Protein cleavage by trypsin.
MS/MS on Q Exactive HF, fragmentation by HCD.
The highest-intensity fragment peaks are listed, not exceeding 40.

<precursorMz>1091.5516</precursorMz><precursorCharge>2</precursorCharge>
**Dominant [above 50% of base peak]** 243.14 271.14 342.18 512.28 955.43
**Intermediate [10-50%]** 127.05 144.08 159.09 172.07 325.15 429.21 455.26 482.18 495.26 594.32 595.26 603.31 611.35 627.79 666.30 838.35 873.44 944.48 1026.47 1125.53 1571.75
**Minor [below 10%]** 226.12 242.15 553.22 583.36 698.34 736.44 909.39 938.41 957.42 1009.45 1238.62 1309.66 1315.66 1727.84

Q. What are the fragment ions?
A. 271.14 b2; 342.18 b3; 243.14 a2; 955.43 y8; 512.28 b5; 1026.47 y9; 611.35 b6; 495.26 b5-NH3; 144.08 a1; 455.26 b4; 482.18 internal PC[Carbamidomethyl]SH; 172.07 b1; 1125.53 y10; 325.15 b3-NH3; 1571.75 y14; 944.48 b9; 594.32 b6-NH3; 873.44 b8; 583.36 a6; 698.34 y6; 1009.45 y9-NH3; 1727.84 y16; 242.15 internal ALG; 1238.62 y11; 1309.66 y12; 938.41 y8-NH3

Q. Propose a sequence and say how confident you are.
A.
1. [Carbamidomethyl]-NVALGVFDALVAPC[Carbamidomethyl]SHINEV	0.90

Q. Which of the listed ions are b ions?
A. b1, b2, b3, b4, b5, b6, b8 and b9.